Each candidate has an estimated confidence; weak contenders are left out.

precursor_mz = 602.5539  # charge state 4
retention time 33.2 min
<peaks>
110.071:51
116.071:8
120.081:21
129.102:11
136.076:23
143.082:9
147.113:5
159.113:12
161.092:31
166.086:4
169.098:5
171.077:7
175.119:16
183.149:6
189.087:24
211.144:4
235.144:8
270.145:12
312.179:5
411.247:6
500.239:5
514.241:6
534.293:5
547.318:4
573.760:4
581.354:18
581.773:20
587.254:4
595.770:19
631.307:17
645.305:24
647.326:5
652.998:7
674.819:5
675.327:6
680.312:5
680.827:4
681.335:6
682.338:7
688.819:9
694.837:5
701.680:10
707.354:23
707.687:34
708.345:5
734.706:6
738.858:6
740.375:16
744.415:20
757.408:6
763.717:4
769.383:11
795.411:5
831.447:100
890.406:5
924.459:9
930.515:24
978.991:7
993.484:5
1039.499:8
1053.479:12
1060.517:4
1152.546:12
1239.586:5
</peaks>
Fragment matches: Imm-H at 110.071, Imm-F at 120.081, Imm-Y at 136.076, a2+ at 161.092, b2-H2O+ at 171.077, y1+ at 175.119, b2+ at 189.087, b3-H2O+ at 270.145, y2+ at 312.179, y3+ at 411.247, y9++ at 534.293, y5+ at 581.354, y17+++ at 652.998, y18+++ at 707.354, y18+++ 13C at 707.687, y19+++ at 740.375, y6+ at 744.415, y20+++ at 769.383, y7+ at 831.447, b8-NH3+ at 890.406, y8+ at 930.515, y17++ at 978.991, b19-H2O++ at 1039.499, y18++ at 1060.517
Plausible peptides:
1. TSVYNEGRATFNHVSYGIVHR (firm, 99%)
Formula: C106H159N33O32; Calculated mass: 2406.1829 Da; Measured neutral mass: 2406.186 Da; Order not shown by the fragments: N5-N12, G17-I18

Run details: Sample details: run type: standard. The peptide ions were fragmented by HCD. The peptides are synthetic standards.